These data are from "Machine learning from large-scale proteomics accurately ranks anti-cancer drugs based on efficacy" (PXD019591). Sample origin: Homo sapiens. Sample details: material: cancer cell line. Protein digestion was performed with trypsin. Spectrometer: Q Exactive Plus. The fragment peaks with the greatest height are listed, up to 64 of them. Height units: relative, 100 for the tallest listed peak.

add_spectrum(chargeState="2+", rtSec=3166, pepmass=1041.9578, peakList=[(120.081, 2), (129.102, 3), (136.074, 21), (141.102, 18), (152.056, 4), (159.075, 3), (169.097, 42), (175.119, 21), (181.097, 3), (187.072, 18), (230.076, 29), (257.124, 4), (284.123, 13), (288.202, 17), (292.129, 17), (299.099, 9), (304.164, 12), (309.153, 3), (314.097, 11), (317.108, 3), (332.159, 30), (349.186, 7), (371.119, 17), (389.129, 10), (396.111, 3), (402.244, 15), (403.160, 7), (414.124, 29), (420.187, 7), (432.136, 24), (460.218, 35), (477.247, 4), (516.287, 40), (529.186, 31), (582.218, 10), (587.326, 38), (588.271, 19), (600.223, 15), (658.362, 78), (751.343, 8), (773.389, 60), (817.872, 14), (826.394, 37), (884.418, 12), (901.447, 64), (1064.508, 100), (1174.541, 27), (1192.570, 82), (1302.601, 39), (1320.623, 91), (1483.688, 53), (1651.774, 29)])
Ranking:
* (+43.01)-GESDPAYQQYQDAANNLR [favoured, 80%]
Neutral mass: 2081.901 Da
Labelled peaks: Imm-Y 136.07, int PA-CO 141.10, int DA-CO 159.08, int PA 169.10, y1 175.12, int DA 187.07, b2 230.08, int QQ 257.12, int DPA 284.12, y2 288.20, int YQ 292.13, b3-H2O 299.10, b3 317.11, int PAY 332.16, y3 402.24, b4-H2O 414.12, int YQQ 420.19, b4 432.14, int PAYQ 460.22, y4 516.29, b5 529.19, b6-H2O 582.22, y5 587.33, y10-NH3++ 588.27, b6 600.22, y6 658.36, int PAYQQY 751.34, y7 773.39, y14-NH3++ 817.87, y14++ 826.39, y8-NH3 884.42, y8 901.45, y9 1064.51, y10 1192.57, y11 1320.62, y12 1483.69, y14 1651.77